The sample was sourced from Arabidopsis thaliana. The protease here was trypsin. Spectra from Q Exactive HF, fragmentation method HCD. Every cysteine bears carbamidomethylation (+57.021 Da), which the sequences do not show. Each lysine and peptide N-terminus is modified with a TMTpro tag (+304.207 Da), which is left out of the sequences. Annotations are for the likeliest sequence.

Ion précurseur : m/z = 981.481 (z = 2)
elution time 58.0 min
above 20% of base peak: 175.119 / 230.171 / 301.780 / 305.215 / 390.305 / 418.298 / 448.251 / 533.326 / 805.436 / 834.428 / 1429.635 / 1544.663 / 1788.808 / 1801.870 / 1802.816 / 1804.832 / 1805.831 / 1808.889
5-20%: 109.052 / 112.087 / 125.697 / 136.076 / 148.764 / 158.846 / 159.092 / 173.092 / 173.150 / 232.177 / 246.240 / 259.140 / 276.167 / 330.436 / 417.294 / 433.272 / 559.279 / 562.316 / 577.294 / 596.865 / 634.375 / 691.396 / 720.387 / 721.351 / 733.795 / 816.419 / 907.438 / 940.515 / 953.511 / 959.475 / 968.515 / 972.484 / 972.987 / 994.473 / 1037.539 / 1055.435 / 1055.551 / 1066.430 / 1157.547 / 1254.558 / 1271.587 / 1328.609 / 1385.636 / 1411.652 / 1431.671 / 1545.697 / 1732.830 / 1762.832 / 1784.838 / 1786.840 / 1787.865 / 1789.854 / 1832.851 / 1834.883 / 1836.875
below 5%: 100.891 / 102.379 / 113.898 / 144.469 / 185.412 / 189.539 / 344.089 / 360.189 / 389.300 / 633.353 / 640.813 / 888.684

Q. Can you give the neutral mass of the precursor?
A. It comes to 1960.947 Da, via (m/z − 1.00728) × 2.

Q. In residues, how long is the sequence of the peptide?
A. 15 amino acid residues.

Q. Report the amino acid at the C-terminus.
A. Arginine, written R.

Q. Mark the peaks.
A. {"y(1) +R": 175.119, "y(2) +T": 276.167, "y(4) +AT": 448.251, "y(5) +E": 577.294, "y(7) +GS": 721.351, "y(8) +W": 907.438, "y(9) +S": 994.473, "y(11) +NY": 1271.587, "y(12) +G": 1328.609, "y(13) +T": 1429.635, "y(14) +D": 1544.663, "b(1) +L": 418.298, "b(2) +D": 533.326, "b(3) +T": 634.375, "b(4) +G": 691.396, "b(5) +N": 805.436, "b(6) +Y": 968.515, "b(7) +S": 1055.551, "b(14)": 1787.865, "y(2)-NH3": 259.140, "y(3)-NH3": 360.189, "y(5)-H2O": 559.279, "y(11)-NH3": 1254.558, "b(7)-H2O": 1037.539, "a(1)": 390.305, "p-H2O++": 972.484, "AT internal": 173.092, "imm. R-NH3": 112.087, "imm. Y": 136.076, "imm. W": 159.092, "cleaved tag": 305.215, "p-H2O++ isotope": 972.987}

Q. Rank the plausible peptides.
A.
1. LDTGNYSWGSEATTR | 0.99

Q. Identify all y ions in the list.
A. y1, y2, y4, y5, y7, y8, y9, y11, y12, y13 and y14.

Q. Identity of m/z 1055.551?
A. m/z 1055.551 represents b(7), namely the first 7 residues (LDTGNYS), charge 1+.

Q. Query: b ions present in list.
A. b1, b2, b3, b4, b5, b6, b7 and b14.